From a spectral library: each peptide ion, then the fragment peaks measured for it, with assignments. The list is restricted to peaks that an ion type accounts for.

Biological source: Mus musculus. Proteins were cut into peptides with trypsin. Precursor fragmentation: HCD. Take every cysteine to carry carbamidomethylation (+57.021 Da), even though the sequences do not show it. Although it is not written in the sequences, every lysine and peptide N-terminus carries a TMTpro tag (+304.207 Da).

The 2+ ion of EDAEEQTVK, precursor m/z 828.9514
434.258	269	b1
451.322	999	y1
549.286	828	b2
550.391	328	y2
651.437	450	y3
749.365	578	b4
779.496	338	y4
819.947	500	precursor-H2O^2
878.408	550	b5
908.540	312	y5
1006.466	712	b6
1037.582	191	y6
1089.503	175	b7-H2O
1107.512	531	b7
1108.617	576	y7
1188.570	317	b8-H2O
1206.581	509	b8
1223.644	246	y8
Assignment confidence: confident

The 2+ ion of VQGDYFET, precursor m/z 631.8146
120.065	77	y1
120.081	813	immonium F
136.076	511	immonium Y
173.056	13	int. GD
231.097	295	y2-H2O
249.108	29	y2
249.123	64	int. FE-CO
277.118	124	int. FE
283.144	39	int. YF-CO
301.114	27	int. QGD
305.215	23	whole tag
311.139	19	int. YF
376.287	39	a1
378.165	74	y3-H2O
404.282	231	b1
532.341	115	b2
589.362	38	b3
622.810	21	precursor-H2O^2
687.364	13	b4-NH3
704.389	999	b4
839.457	137	a5
850.427	13	b5-NH3
867.452	869	b5
986.525	91	a6
1014.520	229	b6
1143.560	19	b7
Assignment confidence: confident

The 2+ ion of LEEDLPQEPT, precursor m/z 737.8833
120.065	65	y1
198.123	38	int. PQ-CO
217.118	734	y2
226.118	328	int. PQ
230.113	31	int. QE-CO
240.098	56	int. QE-H2O
258.108	43	int. QE
305.214	58	whole tag
328.150	34	y3-H2O
355.161	318	int. PQE
418.298	104	b1
547.341	75	b2
571.272	68	y5
676.384	105	b3
791.410	878	b4
876.500	114	a5
904.494	999	b5
1129.603	129	b7
1230.653	45	a8
1258.650	283	b8
Assignment confidence: confident

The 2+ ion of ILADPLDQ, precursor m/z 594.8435
147.076	252	y1
183.149	78	int. PL-CO
187.071	14	int. AD
211.144	37	int. PL
244.093	51	y2-H2O
245.077	104	y2-NH3
262.103	312	y2
300.155	19	int. LAD
305.214	24	whole tag
326.171	188	int. DPL
390.303	47	a1
418.298	183	b1
441.198	25	int. DPLD
454.230	18	y4-H2O
472.240	95	y4
531.383	132	b2
602.419	158	b3
717.446	999	b4
814.498	65	b5
899.588	61	a6
927.583	173	b6
1042.610	155	b7
Assignment confidence: confident